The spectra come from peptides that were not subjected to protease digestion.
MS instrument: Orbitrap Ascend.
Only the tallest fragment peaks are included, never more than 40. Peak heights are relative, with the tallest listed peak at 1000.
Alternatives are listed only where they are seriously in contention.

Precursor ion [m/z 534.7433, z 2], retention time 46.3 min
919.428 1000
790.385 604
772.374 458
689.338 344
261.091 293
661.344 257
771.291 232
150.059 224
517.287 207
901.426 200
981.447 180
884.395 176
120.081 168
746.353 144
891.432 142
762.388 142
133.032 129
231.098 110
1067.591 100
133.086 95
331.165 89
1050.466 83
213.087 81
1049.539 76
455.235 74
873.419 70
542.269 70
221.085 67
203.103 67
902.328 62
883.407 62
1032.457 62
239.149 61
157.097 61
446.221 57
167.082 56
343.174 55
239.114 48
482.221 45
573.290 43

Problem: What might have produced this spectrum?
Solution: SPNRSFTEM [secure]

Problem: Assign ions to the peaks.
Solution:
y1	150.059
y7	884.395
y8	981.447
b4	455.235
b5	542.269
b6	689.338
b7	790.385
b8	919.428
y2-H2O	261.091
y8-H2O++	482.221
b2-H2O	167.082
b7-H2O	772.374
b8-H2O	901.426
a2	157.097
a6	661.344
a7	762.388
a8	891.432
internal TE-CO	203.103
internal TE-H2O	213.087
internal TE	231.098
F immonium	120.081

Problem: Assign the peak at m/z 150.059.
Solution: Ion: y1. m/z: 150.059. Corresponds to the last residue (M), charge 1+.

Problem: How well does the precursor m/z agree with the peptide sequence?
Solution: A theoretical m/z of 534.7426 puts the error at +1.4 ppm.